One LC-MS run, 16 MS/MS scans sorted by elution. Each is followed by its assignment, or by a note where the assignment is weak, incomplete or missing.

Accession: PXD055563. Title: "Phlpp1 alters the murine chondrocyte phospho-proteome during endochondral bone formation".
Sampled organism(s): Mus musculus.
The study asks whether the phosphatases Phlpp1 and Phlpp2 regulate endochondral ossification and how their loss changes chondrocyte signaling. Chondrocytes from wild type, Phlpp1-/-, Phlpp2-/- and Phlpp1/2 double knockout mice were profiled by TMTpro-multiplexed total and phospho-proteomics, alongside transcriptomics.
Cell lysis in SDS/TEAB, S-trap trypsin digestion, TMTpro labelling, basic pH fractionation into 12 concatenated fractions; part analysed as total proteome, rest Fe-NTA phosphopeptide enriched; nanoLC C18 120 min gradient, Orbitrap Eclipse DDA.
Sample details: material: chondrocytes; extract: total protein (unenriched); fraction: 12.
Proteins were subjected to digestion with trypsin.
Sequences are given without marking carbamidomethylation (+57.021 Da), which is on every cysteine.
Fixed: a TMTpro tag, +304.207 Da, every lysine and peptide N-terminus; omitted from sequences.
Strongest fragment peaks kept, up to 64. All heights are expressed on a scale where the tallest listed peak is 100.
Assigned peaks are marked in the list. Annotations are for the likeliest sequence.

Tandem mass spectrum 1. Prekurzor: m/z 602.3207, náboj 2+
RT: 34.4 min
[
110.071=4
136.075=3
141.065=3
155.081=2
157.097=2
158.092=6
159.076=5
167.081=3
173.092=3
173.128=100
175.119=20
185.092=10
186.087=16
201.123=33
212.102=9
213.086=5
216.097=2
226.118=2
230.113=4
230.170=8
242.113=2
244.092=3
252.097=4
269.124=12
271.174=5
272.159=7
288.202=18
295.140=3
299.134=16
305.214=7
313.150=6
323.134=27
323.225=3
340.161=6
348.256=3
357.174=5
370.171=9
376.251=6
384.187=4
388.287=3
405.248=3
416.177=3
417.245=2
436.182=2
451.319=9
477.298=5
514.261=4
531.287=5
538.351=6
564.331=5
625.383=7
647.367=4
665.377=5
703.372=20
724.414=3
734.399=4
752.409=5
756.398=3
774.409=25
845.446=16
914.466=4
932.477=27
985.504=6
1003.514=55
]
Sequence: unknown

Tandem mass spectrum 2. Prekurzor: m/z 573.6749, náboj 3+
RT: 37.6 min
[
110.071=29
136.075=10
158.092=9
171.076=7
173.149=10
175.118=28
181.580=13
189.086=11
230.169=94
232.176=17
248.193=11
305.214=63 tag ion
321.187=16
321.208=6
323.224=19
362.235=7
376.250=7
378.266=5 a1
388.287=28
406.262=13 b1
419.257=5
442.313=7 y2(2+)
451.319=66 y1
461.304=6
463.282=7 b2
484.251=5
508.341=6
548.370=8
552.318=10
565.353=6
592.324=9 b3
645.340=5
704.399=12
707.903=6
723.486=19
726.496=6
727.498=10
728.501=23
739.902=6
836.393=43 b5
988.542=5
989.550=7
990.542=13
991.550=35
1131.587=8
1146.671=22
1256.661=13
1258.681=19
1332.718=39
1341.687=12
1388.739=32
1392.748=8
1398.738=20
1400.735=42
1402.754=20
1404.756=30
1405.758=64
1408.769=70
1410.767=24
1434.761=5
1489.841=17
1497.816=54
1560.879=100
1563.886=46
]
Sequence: TGEEDKK (low, 60%); something else (low, 40%)

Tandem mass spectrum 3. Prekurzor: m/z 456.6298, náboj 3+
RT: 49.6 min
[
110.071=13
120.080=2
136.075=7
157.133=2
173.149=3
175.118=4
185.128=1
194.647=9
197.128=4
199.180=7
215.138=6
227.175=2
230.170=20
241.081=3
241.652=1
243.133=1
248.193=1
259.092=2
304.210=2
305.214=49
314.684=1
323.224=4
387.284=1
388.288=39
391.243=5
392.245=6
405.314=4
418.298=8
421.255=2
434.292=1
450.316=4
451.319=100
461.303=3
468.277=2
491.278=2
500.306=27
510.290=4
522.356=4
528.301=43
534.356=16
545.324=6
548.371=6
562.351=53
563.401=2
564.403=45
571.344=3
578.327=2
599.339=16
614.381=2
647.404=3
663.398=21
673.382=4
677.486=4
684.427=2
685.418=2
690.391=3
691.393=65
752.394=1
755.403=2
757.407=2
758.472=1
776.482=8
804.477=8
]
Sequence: no confident match

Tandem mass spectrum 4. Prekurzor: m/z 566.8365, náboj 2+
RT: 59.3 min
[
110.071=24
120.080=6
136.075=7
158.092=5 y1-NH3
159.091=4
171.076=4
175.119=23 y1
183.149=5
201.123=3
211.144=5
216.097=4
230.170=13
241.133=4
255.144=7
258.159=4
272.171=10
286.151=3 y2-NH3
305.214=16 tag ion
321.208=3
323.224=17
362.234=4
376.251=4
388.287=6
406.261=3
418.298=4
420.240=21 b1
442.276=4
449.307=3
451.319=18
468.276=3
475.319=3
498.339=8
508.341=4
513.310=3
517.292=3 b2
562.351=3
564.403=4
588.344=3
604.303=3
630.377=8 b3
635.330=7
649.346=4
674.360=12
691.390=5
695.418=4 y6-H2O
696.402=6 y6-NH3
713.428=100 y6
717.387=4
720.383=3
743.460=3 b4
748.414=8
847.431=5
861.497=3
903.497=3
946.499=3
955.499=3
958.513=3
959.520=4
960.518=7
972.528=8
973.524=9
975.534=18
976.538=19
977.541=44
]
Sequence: DPLLSQR (low, 55%); GLSEGLPR (very low, 20%); something else (very low, 25%)

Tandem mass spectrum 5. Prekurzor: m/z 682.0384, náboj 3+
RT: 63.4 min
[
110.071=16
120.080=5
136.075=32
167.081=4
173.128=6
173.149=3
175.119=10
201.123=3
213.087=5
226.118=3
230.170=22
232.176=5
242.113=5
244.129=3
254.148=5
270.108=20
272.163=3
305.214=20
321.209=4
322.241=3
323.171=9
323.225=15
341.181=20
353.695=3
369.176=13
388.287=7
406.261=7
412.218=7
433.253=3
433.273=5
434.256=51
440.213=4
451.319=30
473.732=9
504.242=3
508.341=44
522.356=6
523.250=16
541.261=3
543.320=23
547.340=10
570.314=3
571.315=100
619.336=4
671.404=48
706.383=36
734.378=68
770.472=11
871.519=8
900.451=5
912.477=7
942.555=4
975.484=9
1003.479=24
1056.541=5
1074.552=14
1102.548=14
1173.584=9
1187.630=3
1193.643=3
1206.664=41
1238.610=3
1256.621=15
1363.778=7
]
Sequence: no reliable match

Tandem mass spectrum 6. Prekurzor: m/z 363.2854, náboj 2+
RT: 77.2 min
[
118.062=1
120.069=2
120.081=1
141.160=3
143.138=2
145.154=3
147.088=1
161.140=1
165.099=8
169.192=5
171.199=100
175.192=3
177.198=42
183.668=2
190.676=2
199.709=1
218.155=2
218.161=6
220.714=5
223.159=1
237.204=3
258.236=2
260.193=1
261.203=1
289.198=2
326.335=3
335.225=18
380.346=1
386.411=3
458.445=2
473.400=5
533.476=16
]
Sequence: unidentified

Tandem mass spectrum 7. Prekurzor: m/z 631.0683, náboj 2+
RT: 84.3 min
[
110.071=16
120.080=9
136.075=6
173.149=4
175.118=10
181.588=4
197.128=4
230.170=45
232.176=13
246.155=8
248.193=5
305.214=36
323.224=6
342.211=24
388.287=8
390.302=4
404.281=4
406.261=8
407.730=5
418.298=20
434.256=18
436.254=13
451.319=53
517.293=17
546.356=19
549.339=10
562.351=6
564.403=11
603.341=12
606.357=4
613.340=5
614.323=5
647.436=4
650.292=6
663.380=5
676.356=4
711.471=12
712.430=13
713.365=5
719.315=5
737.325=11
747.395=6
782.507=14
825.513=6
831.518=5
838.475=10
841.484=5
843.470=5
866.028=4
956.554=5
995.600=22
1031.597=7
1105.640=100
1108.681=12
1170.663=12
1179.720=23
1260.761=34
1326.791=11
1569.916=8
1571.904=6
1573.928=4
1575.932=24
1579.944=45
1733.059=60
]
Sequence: none found

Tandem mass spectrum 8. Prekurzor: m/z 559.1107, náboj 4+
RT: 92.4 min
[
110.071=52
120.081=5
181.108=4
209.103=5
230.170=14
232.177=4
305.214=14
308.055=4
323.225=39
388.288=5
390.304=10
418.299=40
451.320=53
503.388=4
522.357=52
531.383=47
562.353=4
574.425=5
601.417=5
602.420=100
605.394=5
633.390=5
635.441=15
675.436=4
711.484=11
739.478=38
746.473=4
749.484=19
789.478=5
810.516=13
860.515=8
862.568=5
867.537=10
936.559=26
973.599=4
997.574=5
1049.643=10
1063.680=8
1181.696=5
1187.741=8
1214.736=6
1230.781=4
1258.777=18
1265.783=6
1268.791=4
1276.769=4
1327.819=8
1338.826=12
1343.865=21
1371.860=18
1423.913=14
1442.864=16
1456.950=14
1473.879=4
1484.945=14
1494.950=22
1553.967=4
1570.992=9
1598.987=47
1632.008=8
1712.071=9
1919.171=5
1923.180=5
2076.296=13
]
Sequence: unidentified

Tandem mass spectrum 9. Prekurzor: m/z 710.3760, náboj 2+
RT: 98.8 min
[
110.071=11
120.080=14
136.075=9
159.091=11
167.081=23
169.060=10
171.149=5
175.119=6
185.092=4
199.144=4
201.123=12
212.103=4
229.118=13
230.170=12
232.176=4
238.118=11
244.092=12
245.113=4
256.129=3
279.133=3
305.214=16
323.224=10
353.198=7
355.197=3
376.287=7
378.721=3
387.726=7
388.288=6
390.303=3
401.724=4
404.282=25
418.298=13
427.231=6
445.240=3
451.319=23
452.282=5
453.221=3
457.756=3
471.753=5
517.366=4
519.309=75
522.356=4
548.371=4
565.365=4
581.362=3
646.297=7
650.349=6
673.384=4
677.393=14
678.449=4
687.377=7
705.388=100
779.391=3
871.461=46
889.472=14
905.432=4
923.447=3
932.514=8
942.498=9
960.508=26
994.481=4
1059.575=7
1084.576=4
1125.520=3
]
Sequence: unidentified

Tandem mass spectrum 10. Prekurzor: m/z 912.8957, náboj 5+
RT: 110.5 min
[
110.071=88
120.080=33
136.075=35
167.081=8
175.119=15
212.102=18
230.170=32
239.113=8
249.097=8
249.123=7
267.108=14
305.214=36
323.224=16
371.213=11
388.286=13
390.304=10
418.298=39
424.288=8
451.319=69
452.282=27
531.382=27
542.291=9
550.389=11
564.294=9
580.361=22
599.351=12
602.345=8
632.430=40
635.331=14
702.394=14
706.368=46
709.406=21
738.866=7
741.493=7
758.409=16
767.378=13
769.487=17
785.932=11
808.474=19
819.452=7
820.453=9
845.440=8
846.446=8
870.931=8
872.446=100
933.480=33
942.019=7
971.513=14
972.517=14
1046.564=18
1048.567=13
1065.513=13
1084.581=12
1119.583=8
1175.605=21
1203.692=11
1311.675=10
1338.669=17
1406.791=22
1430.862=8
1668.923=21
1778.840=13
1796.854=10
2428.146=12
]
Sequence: no peptide assigned

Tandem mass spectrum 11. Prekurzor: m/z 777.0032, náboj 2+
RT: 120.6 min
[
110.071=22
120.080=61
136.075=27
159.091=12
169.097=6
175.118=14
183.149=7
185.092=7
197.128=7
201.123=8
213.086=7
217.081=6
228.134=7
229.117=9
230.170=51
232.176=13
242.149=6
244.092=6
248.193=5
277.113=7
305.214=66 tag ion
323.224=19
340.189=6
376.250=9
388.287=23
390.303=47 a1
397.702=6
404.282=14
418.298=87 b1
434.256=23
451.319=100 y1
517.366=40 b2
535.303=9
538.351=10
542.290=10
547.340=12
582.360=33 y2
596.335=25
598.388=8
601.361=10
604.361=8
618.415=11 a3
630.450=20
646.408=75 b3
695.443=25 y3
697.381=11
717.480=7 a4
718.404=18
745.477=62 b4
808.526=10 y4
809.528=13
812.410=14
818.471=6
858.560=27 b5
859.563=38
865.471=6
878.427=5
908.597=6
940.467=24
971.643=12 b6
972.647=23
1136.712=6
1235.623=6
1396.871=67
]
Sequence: IVEVLLMK (high, 90%)
Modified residues: only the fixed ones | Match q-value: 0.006 | Protein match: RNA-binding motif protein, X chromosome (Rbmx, Q9WV02) | Species: Mus musculus

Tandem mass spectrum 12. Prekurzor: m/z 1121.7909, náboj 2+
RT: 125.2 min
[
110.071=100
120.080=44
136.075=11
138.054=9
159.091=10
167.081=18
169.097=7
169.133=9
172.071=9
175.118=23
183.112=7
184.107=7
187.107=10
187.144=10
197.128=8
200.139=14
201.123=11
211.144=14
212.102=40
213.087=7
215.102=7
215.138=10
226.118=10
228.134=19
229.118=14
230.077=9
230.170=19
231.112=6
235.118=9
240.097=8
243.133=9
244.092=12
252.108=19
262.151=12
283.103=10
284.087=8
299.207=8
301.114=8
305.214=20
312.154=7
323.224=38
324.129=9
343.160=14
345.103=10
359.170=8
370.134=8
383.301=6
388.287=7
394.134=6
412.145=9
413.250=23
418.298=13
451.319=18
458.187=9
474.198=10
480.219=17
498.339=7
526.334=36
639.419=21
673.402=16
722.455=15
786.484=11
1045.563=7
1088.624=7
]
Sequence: none found

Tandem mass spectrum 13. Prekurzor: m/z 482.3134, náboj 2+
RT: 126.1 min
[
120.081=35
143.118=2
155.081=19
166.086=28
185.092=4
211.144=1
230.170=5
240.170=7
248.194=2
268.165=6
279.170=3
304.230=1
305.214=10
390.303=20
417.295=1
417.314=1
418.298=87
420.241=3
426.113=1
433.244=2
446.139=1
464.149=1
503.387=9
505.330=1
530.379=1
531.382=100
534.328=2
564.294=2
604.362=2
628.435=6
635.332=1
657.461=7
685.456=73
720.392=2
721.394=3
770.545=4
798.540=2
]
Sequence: no confident match

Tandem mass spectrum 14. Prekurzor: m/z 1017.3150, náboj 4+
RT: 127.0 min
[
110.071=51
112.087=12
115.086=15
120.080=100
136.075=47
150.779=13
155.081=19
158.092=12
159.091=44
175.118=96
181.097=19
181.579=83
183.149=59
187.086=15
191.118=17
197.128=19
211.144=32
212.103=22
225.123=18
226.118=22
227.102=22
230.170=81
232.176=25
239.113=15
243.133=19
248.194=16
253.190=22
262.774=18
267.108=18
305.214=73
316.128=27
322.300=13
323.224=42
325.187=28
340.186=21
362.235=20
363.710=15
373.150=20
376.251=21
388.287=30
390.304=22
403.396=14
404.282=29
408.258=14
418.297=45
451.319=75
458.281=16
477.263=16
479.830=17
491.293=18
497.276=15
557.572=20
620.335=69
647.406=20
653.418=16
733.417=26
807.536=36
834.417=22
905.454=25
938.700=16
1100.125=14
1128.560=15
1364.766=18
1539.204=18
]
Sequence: not identified

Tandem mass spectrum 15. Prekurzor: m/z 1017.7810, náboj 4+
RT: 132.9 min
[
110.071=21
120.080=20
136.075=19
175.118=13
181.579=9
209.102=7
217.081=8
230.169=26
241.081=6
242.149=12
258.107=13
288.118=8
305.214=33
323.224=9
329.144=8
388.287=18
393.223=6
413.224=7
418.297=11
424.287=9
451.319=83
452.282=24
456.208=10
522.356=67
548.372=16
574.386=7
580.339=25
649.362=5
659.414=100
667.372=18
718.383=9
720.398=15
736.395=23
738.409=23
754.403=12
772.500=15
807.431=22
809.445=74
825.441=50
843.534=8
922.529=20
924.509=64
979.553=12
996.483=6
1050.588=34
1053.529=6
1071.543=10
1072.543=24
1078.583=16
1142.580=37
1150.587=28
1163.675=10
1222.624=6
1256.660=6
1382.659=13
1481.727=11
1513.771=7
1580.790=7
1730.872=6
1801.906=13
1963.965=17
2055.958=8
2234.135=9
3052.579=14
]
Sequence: unidentified

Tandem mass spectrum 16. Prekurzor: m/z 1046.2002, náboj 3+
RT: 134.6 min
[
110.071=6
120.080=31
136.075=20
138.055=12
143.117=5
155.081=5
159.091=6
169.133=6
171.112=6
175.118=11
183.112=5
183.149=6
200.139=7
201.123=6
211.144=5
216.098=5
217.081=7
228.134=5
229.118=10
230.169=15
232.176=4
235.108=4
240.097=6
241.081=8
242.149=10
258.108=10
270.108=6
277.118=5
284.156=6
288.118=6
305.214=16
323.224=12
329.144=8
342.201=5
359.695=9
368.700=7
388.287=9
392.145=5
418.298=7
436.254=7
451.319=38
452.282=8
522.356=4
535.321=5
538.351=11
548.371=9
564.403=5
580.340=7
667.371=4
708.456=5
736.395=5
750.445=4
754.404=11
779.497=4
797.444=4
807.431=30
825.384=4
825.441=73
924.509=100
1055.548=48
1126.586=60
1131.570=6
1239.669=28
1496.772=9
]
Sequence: none found